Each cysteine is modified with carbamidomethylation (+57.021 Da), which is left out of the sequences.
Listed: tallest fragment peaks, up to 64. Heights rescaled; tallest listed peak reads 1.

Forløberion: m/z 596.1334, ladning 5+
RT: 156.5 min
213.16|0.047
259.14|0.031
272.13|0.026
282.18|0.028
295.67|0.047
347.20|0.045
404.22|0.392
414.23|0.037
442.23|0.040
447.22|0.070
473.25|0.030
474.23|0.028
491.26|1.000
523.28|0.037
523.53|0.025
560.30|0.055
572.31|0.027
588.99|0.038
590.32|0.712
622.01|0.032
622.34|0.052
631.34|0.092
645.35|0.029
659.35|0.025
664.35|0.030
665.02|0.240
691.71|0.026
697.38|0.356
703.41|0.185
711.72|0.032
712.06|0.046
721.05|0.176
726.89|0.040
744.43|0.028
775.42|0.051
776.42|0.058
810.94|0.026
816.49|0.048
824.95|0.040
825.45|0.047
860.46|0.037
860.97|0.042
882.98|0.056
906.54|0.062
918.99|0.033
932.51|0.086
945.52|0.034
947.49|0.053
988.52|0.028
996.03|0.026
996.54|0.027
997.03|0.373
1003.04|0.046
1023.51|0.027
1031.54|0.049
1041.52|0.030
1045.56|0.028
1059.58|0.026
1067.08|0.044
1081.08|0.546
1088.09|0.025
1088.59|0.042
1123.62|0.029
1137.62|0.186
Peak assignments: y3 347.20, y4 404.22, y5 491.26, y6 590.32, y6++ 295.67, y7 703.41, y8 816.49, b3 272.13, b5 442.23, b17++ 882.98, b17+++ 588.99, b18++ 932.51, b18+++ 622.01, b19++ 997.03, b19+++ 665.02, b20++ 1045.56, b20+++ 697.38, b21++ 1081.08, b21+++ 721.05, b22++ 1137.62, y2-NH3 259.14, y5-H2O 473.25, y5-NH3 474.23, y6-H2O 572.31, y14-NH3++ 726.89, b6-H2O 523.28, b19-NH3++ 988.52, a5 414.23, int LV 213.16, int PAL 282.18, b18+++ isotope 622.34
Shortlist:
1. VGDGLVAAHIIARPHQEVEPALIVSGATR | probable
Mods: none
Elemental formula: C131H218N40O39
Monoisotopic mass: 2975.6305 Da
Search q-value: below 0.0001
Precursor neutral mass: 2975.631 Da
Stretches of unproven order: V1-D3, G4-L5, V6-E17, A27-R29

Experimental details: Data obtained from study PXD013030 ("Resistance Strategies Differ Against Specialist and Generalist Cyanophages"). Conditions of this sample: organism: Synechococcus; treatment: cyanophage infection. Digestion was done with trypsin. The measurements used Q Exactive as the mass spectrometer and HCD for fragmentation.